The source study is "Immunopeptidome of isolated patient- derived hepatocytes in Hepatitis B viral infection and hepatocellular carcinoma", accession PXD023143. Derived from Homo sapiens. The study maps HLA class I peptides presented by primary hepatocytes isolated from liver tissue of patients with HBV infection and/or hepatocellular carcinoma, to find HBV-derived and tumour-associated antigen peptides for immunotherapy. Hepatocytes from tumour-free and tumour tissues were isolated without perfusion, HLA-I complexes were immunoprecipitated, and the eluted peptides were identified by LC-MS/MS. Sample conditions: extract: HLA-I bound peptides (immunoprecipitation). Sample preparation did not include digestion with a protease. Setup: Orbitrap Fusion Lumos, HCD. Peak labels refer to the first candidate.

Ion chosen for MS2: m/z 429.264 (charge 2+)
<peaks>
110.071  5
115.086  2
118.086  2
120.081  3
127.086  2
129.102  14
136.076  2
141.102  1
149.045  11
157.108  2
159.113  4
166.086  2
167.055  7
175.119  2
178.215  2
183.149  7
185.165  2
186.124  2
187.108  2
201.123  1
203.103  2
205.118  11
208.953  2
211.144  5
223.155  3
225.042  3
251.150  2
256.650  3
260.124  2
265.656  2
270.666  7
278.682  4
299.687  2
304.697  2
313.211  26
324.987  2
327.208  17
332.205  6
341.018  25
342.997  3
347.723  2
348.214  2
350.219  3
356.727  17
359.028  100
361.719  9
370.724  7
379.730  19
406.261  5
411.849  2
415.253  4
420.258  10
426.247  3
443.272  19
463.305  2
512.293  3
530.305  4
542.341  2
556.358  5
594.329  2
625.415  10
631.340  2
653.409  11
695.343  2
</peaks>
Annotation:
118.086: y1 +V
205.118: y2 +S
415.253: y4 +PL
443.272: b4
270.666: b5(2+) +P
653.409: b6 +L
327.208: b6(2+)
370.724: b7(2+) +S
187.108: y2-H2O
426.247: b4-NH3
361.719: b7-H2O(2+)
625.415: a6
420.258: precursor-H2O(2+)
Rank 1: RTGKPLSV, probability 90%
PTMs: none
Monoisotopic mass: 856.5131 Da
Backbone bonds with an ion: 4 of 7
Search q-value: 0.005
Source protein: V-type proton ATPase catalytic subunit A (ATP6V1A, P38606)
Residues the ladder does not order: R1-K4